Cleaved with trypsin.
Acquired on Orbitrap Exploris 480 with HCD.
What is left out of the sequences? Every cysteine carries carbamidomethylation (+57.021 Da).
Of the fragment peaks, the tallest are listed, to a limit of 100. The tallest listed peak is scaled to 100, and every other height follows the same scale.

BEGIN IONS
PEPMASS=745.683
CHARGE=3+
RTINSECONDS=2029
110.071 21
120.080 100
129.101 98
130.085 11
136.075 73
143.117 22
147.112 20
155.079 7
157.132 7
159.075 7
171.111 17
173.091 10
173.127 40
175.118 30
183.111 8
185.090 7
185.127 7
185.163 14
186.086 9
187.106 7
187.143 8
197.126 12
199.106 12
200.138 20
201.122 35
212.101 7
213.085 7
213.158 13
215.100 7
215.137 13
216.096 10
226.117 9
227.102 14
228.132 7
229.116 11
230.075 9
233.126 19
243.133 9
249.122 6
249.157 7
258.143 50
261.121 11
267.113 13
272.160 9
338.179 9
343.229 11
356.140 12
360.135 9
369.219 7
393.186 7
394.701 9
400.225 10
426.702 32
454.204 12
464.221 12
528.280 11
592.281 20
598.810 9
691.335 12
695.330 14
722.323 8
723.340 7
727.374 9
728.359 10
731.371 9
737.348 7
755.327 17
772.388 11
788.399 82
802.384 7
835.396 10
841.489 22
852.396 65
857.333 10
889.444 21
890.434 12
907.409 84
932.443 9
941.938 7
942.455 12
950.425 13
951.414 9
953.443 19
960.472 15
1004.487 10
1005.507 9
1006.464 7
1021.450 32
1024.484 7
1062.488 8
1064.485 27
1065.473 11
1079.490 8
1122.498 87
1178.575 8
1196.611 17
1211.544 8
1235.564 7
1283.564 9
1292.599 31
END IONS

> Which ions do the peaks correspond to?
y1 = 175.12, y3 = 393.19, y4 = 464.22, y5 = 592.28, y7 = 852.40, y7^2+ = 426.70, y8 = 953.44, y9 = 1024.48, b2 = 200.14, b6 = 722.32, b8 = 950.43, b9 = 1064.49, b10 = 1211.54, y4-64 = 400.23, y7-64 = 788.40, y7-64^2+ = 394.70, y8-64 = 889.44, y9-18 = 1006.46, b2-17 = 183.11, TEE internal = 360.14, Imm-F = 120.08, Imm-Y = 136.08

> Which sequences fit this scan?
  AKTEEYIDNFATPYQAAM[Oxidation]R (prob. 99%)

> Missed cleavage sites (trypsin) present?
The number of missed sites is 1: after K2.

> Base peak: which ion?
The peak at m/z 120.080 is assigned to Imm-F, which represents the immonium ion of phenylalanine.

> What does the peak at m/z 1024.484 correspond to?
The peak at m/z 1024.484 is y9: the last 9 residues (ATPYQAAMR), charge 1+.